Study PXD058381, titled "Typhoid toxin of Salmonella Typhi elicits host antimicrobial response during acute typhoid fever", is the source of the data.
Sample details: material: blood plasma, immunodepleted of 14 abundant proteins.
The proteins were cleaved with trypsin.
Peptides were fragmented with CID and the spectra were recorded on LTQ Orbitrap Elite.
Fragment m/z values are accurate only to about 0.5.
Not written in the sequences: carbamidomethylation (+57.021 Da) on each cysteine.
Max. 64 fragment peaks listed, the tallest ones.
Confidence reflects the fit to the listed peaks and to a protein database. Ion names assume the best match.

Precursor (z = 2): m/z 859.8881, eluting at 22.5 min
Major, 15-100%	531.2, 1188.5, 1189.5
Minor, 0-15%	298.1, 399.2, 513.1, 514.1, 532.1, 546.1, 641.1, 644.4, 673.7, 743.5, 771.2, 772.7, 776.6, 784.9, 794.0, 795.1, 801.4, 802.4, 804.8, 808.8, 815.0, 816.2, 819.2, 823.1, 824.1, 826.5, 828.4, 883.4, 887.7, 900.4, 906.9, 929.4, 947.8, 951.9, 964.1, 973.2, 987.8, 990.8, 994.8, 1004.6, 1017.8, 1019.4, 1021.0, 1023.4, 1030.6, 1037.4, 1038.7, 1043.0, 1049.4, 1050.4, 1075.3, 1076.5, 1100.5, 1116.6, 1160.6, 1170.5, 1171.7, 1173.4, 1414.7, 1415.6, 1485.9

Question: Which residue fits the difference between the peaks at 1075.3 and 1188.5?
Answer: The residue matching the gap of 113.2 is leucine or isoleucine (L/I), residue mass 113.1.

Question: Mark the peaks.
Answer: y5 at 531.2; y6 +I at 644.4; y8 +QK at 900.4; y10 +SE at 1116.6; y11 +G at 1173.4; b5 at 546.1; b8 +GSE at 819.2; b10 +QK at 1075.3; b11 +I at 1188.5; b13 +PE at 1414.7; b15(2+) +AT at 794.0; y5-H2O at 513.1; y8-NH3 at 883.4; b4-H2O at 399.2; b8-H2O at 801.4; b9-H2O at 929.4; b11-H2O at 1170.5; b15-H2O(2+) at 784.9; y5 M+1 at 532.1; b8-H2O M+1 at 802.4; b10 M+1 at 1076.5; b11 M+1 at 1189.5; b13 M+1 at 1415.6

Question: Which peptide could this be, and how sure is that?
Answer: ATEDEGSEQKIPEATN (confident)

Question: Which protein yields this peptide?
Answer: Antithrombin-III (SERPINC1, P01008), residues 62 to 77.

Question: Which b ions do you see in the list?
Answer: b5, b8, b10, b11, b13 and b15.

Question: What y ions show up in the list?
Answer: y5, y6, y8, y10 and y11.

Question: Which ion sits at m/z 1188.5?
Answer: m/z 1188.5 represents b11, namely the first 11 residues (ATEDEGSEQKI), charge 1+.